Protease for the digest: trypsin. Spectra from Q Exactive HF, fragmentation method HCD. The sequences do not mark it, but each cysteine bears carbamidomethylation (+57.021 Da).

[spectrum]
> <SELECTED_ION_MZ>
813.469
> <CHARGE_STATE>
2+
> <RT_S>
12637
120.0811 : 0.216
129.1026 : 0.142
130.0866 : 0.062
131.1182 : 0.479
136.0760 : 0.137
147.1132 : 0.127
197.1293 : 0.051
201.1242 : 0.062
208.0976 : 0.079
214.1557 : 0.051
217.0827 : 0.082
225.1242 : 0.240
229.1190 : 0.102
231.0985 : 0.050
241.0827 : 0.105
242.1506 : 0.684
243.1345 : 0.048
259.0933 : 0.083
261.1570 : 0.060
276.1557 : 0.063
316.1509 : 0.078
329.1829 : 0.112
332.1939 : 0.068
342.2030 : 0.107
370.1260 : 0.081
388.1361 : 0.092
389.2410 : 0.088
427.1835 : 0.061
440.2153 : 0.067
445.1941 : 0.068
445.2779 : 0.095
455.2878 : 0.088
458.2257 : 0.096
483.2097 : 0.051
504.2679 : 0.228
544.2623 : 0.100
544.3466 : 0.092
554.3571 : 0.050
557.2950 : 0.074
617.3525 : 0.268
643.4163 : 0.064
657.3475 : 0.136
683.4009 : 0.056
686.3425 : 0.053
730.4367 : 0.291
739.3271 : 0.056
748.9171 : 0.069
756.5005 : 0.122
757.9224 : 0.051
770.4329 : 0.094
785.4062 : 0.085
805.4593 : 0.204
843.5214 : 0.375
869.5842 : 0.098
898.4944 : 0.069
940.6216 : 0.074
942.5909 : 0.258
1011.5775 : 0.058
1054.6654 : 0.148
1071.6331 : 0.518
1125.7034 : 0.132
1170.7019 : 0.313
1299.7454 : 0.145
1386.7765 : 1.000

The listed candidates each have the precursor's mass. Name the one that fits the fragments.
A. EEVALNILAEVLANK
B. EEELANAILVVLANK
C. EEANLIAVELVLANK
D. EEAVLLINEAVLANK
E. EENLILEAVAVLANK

B - EEELANAILVVLANK. Matching b and y ions: 6 for A, 13 for B, 6 for C, 6 for D and 6 for E.

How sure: 0.99
Peak identities: 129.1026 -> y1-H2O, 130.0866 -> y1-NH3, 147.1132 -> y1, 231.0985 -> a2, 241.0827 -> b2-H2O, 259.0933 -> b2, 261.1570 -> y2, 332.1939 -> y3, 370.1260 -> b3-H2O, 388.1361 -> b3, 445.2779 -> y4, 483.2097 -> b4-H2O, 544.3466 -> y5, 643.4163 -> y6, 739.3271 -> b7-H2O, 756.5005 -> y7, 869.5842 -> y8, 940.6216 -> y9, 1054.6654 -> y10, 1125.7034 -> y11